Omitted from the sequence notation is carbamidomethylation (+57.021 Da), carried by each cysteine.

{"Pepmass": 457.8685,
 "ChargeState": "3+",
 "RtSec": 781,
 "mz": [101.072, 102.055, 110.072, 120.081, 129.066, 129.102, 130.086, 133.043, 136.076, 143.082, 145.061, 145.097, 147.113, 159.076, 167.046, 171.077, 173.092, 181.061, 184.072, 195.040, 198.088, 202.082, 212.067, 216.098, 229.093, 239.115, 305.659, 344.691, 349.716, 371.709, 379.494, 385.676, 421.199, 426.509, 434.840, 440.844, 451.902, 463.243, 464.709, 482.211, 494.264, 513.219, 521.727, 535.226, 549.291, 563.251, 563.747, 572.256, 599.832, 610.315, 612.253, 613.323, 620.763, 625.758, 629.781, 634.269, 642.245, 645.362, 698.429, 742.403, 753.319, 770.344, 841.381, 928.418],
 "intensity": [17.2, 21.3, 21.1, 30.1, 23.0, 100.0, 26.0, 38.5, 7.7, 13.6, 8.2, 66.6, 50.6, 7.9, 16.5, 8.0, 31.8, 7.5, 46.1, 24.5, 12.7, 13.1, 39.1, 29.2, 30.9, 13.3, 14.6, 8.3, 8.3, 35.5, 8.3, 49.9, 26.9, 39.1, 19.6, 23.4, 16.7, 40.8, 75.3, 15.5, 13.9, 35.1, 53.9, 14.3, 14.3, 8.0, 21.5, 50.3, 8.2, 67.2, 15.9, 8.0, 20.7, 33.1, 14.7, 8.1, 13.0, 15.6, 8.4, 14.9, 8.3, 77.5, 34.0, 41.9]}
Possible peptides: {"NNTNSACFCRK": "firm"}
Modifications: only the fixed ones
Formula: C53H86N20O19S2
Precursor error: +1.3 ppm
Explained intensity: 62%
Bonds covered: 8 of 10
Taxon: Homo sapiens
Observed mass: 1370.584 Da
Residues the ladder does not order: C9-R10
Annotation:
m/z 147.113: y1
m/z 463.243: y3
m/z 610.315: y4
m/z 305.659: y4++
m/z 770.344: y5
m/z 385.676: y5++
m/z 841.381: y6
m/z 421.199: y6++
m/z 928.418: y7
m/z 464.709: y7++
m/z 521.727: y8++
m/z 572.256: y9++
m/z 229.093: b2
m/z 129.102: y1-H2O
m/z 130.086: y1-NH3
m/z 753.319: y5-NH3
m/z 513.219: y8-NH3++
m/z 563.251: y9-H2O++
m/z 563.747: y9-NH3++
m/z 620.763: y10-NH3++
m/z 212.067: b2-NH3
m/z 159.076: int(SA)
m/z 184.072: int(NS-H2O)
m/z 198.088: int(NT-H2O)
m/z 202.082: int(NS)
m/z 216.098: int(NT)
m/z 120.081: imm. F
m/z 133.043: imm. C(cam)

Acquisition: The sample analysed here came from Homo sapiens. Digestion protease: trypsin. The spectra were recorded with HCD fragmentation.